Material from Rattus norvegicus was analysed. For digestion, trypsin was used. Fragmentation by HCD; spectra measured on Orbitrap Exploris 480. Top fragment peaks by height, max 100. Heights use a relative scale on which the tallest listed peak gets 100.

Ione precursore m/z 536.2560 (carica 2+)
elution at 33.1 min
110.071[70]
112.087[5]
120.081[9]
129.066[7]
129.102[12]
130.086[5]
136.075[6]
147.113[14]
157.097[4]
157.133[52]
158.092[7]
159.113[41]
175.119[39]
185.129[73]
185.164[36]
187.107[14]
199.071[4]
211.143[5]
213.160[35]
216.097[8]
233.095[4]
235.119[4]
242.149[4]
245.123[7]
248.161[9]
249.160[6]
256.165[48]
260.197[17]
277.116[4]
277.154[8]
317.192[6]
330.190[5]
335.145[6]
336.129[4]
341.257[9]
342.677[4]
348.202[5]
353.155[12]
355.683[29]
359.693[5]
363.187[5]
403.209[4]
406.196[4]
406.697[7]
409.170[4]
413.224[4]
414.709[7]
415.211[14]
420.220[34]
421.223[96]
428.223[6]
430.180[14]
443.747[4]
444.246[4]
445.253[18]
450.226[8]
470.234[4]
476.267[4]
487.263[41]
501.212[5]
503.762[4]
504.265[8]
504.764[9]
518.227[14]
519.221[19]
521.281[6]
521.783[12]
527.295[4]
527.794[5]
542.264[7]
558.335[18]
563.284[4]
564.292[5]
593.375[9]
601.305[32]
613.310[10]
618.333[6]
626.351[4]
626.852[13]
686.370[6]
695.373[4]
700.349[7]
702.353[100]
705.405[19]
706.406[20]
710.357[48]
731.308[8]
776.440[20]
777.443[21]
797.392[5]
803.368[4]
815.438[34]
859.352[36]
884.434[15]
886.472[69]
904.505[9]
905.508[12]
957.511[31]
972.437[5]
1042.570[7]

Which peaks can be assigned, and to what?
110.071 [imm. H], 710.357 [y6], 175.119 [y1], 859.352 [y7], 185.164 [a2], 213.160 [b2], 355.683 [y6++], 430.180 [y7++], 613.310 [y5], 542.264 [y4], 158.092 [y1-NH3], 972.437 [y8], 112.087 [imm. R-NH3], 413.224 [y3]

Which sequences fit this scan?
{"VLC[Methylthio]PAETHR": "almost certain"}

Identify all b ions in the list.
b2.

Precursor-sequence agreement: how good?
The mass error is -2.5 ppm, as the calculated m/z is 536.2573.

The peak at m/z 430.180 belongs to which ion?
The identity of the m/z 430.180 peak is y7++: the last 7 residues (CPAETHR), charge 2+.